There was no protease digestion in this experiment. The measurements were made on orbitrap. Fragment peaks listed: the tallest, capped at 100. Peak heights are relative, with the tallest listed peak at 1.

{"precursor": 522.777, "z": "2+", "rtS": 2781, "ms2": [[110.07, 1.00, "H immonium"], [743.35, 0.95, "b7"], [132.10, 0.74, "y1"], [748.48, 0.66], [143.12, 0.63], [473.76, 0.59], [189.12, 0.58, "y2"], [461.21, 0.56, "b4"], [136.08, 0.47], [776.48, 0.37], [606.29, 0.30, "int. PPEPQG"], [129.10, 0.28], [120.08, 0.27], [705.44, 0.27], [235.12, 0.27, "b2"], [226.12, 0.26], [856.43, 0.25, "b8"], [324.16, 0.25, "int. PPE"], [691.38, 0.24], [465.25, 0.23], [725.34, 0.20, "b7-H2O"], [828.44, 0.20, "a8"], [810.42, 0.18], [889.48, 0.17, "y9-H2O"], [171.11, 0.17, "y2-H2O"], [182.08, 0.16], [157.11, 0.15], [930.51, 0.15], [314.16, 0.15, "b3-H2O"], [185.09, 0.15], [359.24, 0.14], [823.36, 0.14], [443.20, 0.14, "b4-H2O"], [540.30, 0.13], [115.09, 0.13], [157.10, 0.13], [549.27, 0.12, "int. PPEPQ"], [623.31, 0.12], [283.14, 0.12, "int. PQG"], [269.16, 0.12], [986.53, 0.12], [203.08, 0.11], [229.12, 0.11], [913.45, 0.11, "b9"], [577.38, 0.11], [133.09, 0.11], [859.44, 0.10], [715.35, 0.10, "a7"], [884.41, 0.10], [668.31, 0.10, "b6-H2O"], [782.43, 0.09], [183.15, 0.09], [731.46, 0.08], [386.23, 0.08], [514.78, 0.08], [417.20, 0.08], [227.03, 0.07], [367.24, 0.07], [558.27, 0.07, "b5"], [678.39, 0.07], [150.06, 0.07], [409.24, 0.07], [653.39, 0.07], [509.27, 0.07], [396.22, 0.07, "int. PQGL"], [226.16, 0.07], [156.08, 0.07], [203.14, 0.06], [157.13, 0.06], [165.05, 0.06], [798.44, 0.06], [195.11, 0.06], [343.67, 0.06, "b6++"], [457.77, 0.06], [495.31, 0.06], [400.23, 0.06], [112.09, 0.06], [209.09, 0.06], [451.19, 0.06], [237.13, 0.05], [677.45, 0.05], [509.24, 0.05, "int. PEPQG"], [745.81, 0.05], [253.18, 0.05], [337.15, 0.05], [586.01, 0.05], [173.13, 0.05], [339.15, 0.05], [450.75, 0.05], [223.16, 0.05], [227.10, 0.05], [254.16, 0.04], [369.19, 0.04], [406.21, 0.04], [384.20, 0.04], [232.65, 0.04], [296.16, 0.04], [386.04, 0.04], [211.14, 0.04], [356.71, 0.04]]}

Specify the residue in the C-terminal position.
L/I = leucine or isoleucine.

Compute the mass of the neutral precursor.
1043.539 Da, which is the difference m/z − 1.00728 multiplied by 2.

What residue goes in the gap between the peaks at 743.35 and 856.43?
Between the peaks lies a gap of 113.08, matching leucine or isoleucine (L/I), for which the residue mass is 113.08.

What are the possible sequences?
  HPPEPQGLGL (secure, 99%)

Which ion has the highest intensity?
The peak at m/z 110.07 is assigned to H immonium, which represents the immonium ion of histidine.